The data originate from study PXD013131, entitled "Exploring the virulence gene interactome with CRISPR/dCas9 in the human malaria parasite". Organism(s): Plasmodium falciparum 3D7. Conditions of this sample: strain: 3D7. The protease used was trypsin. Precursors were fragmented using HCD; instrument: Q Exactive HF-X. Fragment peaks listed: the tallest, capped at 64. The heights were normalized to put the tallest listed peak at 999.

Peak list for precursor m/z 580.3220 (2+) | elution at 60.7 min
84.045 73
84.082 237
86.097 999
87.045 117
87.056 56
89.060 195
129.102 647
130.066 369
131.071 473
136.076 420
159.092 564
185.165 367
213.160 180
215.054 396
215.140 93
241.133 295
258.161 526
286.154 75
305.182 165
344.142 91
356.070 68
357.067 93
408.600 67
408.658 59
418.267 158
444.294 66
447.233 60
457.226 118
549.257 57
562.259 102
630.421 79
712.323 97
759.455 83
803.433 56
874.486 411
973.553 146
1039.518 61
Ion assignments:
305.182	y3
418.267	y4
630.421	y6
759.455	y7
874.486	y8
973.553	y9
286.154	b2
129.102	y1-18
258.161	a2
344.142	int VDE
457.226	int DEVI
84.045	Imm-E-18
84.082	Imm-K-17
86.097	Imm-L/I
159.092	Imm-W
First choice: WVDEVIIGTK (0.99)
Modified residues: none
Elemental formula: C54H86N12O16
Monoisotopic mass: 1158.6285 Da
Intensity explained: 54%
Source protein: ethanolamine-phosphate cytidylyltransferase (PF3D7_1347700, Q8IDM2)
Neutral mass: 1158.629 Da
Residues the ladder does not order: V5-I6, G8-K10